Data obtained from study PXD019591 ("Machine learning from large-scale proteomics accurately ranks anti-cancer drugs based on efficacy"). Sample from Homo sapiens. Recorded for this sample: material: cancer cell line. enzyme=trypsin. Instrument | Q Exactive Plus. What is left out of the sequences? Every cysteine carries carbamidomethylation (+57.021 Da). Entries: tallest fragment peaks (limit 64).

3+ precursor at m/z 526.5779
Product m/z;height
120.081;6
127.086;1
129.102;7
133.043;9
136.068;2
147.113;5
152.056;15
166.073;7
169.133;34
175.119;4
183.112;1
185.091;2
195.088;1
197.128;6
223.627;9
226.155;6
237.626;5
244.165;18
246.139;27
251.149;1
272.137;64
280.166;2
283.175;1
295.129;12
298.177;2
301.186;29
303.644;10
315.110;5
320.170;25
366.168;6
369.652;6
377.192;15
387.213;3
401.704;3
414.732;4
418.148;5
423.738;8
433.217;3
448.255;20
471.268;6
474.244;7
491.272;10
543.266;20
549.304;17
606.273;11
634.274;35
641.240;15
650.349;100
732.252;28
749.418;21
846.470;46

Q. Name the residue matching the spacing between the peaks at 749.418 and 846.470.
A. The step is 97.052; proline (P) has residue mass 97.053 and matches it.

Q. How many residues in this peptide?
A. The peptide is 14 residues long.

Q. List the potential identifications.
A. S[+79.9663]LHGPCPVTTFGPK (0.99)

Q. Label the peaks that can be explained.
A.
  120.081 immonium F
  129.102 y1-H2O
  133.043 immonium C(cam)
  147.113 y1
  169.133 PV-CO internal
  183.112 b2-H3PO4
  195.088 HG internal
  197.128 PV internal
  226.155 y2-H2O
  237.626 b5-H3PO4^2+
  244.165 y2
  251.149 LH internal
  280.166 PVT-H2O internal
  283.175 y3-H2O
  298.177 PVT internal
  301.186 y3
  315.110 GPC internal
  320.170 b3-H3PO4
  366.168 b7-H3PO4^2+
  377.192 b4-H3PO4
  414.732 y8-H2O^2+
  418.148 b3
  423.738 y8^2+
  433.217 y12^3+
  448.255 y4
  474.244 b5-H3PO4
  549.304 y5
  634.274 b6-H3PO4
  650.349 y6
  732.252 b6
  749.418 y7
  846.470 y8